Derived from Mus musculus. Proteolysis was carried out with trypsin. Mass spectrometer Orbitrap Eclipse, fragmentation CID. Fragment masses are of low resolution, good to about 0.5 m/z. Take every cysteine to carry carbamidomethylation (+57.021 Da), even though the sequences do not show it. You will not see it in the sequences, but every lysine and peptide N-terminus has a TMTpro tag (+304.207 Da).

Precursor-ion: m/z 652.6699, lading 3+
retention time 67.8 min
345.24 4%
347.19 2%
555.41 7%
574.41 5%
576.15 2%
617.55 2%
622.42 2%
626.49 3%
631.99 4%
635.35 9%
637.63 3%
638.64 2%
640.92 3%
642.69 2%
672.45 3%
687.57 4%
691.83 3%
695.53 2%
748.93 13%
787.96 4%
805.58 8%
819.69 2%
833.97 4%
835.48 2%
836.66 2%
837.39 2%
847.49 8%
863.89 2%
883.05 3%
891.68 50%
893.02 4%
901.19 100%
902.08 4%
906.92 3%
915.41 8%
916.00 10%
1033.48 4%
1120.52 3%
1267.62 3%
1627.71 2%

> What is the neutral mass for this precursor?
1954.988 Da, i.e. (m/z − 1.00728) × 3.

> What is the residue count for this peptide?
It has 14 residues.

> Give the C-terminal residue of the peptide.
Arginine [R].

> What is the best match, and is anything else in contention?
RVEFSGECLNLGDR (0.99)

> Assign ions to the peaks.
{"345.24": "b3++", "347.19": "y3+", "555.41": "b7++", "574.41": "y5+", "626.49": "b8-H2O++", "635.35": "b8++", "672.45": "b3-NH3+", "687.57": "y6+", "691.83": "b9++", "805.58": "b11++", "833.97": "b12++", "836.66": "b4+", "847.49": "y7+", "891.68": "b13++", "1033.48": "y9+", "1120.52": "y10+", "1267.62": "y11+"}

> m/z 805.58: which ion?
The peak at m/z 805.58 is the ion b11++, which here means the first 11 residues (RVEFSGECLNL), charge 2+.

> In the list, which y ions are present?
y3, y5, y6, y7, y9, y10 and y11.

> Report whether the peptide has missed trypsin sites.
1: after R1.